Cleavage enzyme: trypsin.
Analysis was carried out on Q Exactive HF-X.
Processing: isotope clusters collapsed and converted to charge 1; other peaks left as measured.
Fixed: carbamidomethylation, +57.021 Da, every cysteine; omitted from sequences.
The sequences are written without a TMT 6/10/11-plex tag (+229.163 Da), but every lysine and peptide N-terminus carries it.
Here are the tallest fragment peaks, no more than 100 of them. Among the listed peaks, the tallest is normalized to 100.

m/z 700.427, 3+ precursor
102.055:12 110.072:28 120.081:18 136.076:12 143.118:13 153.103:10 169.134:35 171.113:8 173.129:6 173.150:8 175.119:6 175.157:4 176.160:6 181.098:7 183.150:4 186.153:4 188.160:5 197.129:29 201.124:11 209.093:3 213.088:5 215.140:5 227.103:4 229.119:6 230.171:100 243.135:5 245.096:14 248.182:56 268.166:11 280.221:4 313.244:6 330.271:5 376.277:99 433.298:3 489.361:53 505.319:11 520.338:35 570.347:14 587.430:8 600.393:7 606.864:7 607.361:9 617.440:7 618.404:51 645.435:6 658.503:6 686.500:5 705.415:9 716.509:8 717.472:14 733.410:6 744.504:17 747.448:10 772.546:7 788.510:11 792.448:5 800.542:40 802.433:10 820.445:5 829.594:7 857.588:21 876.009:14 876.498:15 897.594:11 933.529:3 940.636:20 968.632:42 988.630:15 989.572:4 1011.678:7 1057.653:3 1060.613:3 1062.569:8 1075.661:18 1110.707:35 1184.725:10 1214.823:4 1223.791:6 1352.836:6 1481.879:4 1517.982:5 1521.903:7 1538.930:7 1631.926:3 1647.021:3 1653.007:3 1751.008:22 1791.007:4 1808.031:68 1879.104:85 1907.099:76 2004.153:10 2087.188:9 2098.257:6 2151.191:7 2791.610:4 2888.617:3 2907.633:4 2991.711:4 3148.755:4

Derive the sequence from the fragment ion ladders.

A precursor at m/z 700.427 with charge 3+ means a neutral mass of 2098.259 Da.

The y ladder begins at 19.018 (water plus a proton) and is read from the C-terminus:
y1 376.277: +357.259 = K(+229.16)
y2 505.319: +129.042 = E
y3 618.404: +113.085 = L/I
y4 747.448: +129.044 = E
y5 876.498: +129.050 = E
y6 989.572: +113.074 = L/I
y7 1060.613: +71.041 = A
Subtracting the last y ion from MH+: 1038.65 = an unassigned stretch

b ladder (N-terminus first), start = proton (1.007):
b1 587.430: +586.423 = K(+229.16) with the terminal +229.16
b2 686.500: +99.070 = V
b3 800.542: +114.042 = N
b4 897.594: +97.052 = P
b5 968.632: +71.038 = A
b7 1110.707: +142.075 = a mass that would fit A + A
b8 1223.791: +113.084 = L/I
b9 1352.836: +129.045 = E
b10 1481.879: +129.043 = E
(MH+ - H2O) less the final b ion: 599.38 = an unassigned stretch

Across the two ladders, b 968.632 to the complement of y 1060.613: 71.03 = A

The matched peptide is KVNPAAALEELEK, calculated mass 2098.261 Da. Telling L from I takes more than these masses.

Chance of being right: 99%
Peak labels: 376.277 -> y1+ +K, 505.319 -> y2+ +E, 618.404 -> y3+ +L, 747.448 -> y4+ +E, 876.498 -> y5+ +E, 989.572 -> y6+ +L, 1060.613 -> y7+ +A, 587.430 -> b1+ +K, 686.500 -> b2+ +V, 800.542 -> b3+ +N, 897.594 -> b4+ +P, 968.632 -> b5+ +A, 520.338 -> b6++ +A, 1110.707 -> b7+ +A, 1223.791 -> b8+ +L, 1352.836 -> b9+ +E, 1481.879 -> b10+ +E, 600.393 -> y3-H2O+, 658.503 -> a2+, 772.546 -> a3+, 940.636 -> a5+, 102.055 -> immonium E, 230.171 -> whole tag